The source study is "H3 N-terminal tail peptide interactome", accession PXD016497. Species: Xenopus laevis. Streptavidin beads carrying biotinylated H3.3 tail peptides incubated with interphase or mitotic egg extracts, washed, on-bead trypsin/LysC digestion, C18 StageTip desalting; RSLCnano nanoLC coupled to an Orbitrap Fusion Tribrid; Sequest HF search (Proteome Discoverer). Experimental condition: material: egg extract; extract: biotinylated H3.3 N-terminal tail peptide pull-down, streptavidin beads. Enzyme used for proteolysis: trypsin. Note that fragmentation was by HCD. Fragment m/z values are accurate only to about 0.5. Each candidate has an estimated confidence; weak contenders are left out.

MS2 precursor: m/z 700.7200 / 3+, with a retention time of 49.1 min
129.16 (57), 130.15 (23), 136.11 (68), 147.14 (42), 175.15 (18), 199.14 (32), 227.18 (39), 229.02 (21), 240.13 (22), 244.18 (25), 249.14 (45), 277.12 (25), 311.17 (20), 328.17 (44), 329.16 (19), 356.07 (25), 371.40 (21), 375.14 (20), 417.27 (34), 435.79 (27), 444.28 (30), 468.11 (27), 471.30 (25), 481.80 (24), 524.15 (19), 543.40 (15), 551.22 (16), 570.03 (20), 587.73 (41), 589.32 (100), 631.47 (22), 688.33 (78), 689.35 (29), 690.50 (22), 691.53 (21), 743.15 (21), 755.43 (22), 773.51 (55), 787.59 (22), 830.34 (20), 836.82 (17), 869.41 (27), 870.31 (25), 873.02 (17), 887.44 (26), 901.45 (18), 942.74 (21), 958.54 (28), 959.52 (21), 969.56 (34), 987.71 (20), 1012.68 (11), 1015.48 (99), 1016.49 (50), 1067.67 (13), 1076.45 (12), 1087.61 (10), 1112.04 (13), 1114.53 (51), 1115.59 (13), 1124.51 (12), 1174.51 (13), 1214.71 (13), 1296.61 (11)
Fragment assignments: 147.14 is y1 | 417.27 is y4 | 589.32 is y6 | 688.33 is y7 | 787.59 is y8 | 901.45 is y9 | 958.54 is y10 | 1015.48 is y11 | 1114.53 is y12 | 887.44 is b7 | 444.28 is b7++ | 543.40 is b9++ | 328.17 is y3-H2O | 240.13 is b2-NH3 | 1067.67 is b9-H2O | 1296.61 is b12-NH3 | 129.16 is b2++ or y1-H2O | 136.11 is immonium Y | 689.35 is y7 isotope | 959.52 is y10 isotope | 1016.49 is y11 isotope | 1115.59 is y12 isotope
Match: QKYPELQVVGGNVVTAAQAK, confident, 99%
Modified residues: none; Molecular formula: C93H154N26O29; Calculated mass: 2099.1375 Da; Matched intensity: 48%; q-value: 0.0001; Precursor neutral mass: 2099.138 Da; Residues the ladder does not order: Q1-Q7, T15-A16, A17-A19